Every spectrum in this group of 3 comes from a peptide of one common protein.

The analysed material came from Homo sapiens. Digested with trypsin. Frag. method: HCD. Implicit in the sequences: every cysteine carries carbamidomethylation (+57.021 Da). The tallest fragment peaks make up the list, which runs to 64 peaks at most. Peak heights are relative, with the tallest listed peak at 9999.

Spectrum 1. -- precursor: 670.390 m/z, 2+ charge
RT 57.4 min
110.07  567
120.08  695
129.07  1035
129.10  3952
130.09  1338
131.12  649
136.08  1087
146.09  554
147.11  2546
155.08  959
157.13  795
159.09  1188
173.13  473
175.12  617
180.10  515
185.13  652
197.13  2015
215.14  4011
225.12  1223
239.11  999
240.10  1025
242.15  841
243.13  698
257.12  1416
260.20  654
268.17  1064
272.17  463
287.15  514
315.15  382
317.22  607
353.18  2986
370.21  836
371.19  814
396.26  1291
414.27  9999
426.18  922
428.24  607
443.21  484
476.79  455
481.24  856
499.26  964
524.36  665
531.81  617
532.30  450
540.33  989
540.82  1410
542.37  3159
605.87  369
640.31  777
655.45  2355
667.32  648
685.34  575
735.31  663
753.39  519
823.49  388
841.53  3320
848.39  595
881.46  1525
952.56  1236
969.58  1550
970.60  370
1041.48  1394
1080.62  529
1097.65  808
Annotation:
129.10 y1-H2O
130.09 y1-NH3
147.11 y1
155.08 PG internal
159.09 immonium W
215.14 a2
225.12 b2-H2O
242.15 LQ internal
243.13 b2
257.12 QQ internal
260.20 y2
268.17 PGL internal
287.15 QW-CO internal
315.15 QW internal
317.22 y3
353.18 b3-H2O
370.21 LQQ internal
371.19 b3
396.26 y4-H2O
414.27 y4
443.21 QQW internal
476.79 y8-NH3 2+
481.24 b4-H2O
499.26 b4
540.82 y9-NH3 2+
542.37 y5
605.87 y10 2+
655.45 y6
667.32 b5-H2O
685.34 b5
841.53 y7
952.56 y8-NH3
969.58 y8
1080.62 y9-NH3
1097.65 y9
Candidates, best first:
1. ELQQWLKPGLK (prob. 99%)

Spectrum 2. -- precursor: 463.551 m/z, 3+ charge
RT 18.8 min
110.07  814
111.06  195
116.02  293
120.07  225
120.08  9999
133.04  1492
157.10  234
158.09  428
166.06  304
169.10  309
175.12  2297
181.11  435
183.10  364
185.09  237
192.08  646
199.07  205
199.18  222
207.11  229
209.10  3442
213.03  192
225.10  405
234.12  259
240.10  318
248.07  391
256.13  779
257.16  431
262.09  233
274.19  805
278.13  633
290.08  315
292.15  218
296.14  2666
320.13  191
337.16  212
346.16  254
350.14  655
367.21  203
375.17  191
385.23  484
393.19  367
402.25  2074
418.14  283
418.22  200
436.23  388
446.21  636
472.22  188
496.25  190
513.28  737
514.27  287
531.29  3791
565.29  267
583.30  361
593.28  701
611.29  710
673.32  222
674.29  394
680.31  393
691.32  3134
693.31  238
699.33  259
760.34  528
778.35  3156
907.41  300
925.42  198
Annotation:
110.07 immonium H
120.08 immonium F
133.04 immonium C(cam)
157.10 SP-CO internal
158.09 y1-NH3
169.10 PA internal
175.12 y1
181.11 a2
185.09 SP internal
209.10 b2
225.10 HS internal
248.07 SC internal
256.13 SPA internal
257.16 y2-NH3
262.09 CE-CO internal
274.19 y2
278.13 b3-H2O
290.08 CE internal
296.14 b3
337.16 y5-H2O 2+
346.16 y5 2+
393.19 b4
402.25 y3
418.14 CEQ internal
446.21 b5-H2O
513.28 y4-H2O
531.29 y4
583.30 a6
593.28 b6-H2O
611.29 b6
673.32 y5-H2O
674.29 y5-NH3
680.31 b7-H2O
691.32 y5
760.34 y6-H2O
778.35 y6
907.41 y7-H2O
925.42 y7
Candidates, best first:
1. AHSPAFSCEQVR (prob. 99%)

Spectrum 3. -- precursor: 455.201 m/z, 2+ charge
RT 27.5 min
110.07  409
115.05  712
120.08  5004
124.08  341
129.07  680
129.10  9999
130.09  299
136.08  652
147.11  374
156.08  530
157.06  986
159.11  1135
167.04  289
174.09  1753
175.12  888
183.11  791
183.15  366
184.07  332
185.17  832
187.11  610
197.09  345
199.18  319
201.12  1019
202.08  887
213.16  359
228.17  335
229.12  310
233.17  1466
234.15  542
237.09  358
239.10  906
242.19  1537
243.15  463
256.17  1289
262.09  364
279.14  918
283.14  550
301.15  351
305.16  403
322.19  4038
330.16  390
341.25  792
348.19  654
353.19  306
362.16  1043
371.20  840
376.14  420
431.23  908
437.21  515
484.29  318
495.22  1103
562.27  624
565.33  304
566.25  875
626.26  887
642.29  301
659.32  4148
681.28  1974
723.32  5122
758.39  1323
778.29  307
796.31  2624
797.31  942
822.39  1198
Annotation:
120.08 immonium F
175.12 y1
201.12 a2
229.12 b2
305.16 y2-NH3
322.19 y2
437.21 y3
566.25 y4
681.28 y5
778.29 y6-H2O
796.31 y6
Candidates, best first:
1. LDDEDFR (prob. 99%)

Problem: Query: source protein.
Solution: Monocyte differentiation antigen CD14 (CD14, P08571).

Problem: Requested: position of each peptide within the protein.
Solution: LDDEDFR (27-33), ELQQWLKPGLK (163-173), AHSPAFSCEQVR (180-191).

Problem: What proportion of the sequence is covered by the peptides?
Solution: 30 of 375 residues (8%).